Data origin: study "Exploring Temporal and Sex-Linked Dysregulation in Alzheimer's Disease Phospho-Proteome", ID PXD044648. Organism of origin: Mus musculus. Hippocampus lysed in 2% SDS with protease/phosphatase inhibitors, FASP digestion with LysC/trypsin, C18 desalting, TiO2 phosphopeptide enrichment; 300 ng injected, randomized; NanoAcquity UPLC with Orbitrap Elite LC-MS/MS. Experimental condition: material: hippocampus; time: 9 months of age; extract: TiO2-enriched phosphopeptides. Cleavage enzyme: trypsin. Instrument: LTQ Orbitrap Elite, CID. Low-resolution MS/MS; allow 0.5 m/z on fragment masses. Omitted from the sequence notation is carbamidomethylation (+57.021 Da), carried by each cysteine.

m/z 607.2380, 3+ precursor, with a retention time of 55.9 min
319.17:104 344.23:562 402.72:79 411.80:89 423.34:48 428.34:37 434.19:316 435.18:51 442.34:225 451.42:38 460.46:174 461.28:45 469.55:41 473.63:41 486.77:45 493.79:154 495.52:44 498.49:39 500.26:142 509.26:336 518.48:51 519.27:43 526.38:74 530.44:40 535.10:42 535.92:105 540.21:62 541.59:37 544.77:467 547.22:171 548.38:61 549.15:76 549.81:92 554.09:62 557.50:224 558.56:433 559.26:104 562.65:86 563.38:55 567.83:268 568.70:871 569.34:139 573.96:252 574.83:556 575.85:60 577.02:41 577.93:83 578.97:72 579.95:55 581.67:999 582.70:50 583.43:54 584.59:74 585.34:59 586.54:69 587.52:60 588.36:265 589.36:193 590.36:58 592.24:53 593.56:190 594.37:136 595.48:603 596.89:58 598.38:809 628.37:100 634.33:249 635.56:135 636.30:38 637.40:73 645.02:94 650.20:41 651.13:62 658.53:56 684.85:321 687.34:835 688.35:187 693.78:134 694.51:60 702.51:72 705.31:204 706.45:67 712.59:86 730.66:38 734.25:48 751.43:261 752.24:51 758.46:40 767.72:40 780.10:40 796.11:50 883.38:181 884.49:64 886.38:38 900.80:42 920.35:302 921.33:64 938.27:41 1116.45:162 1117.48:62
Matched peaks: none made
Candidate sequences: unassigned
Precursor neutral mass: 1818.692 Da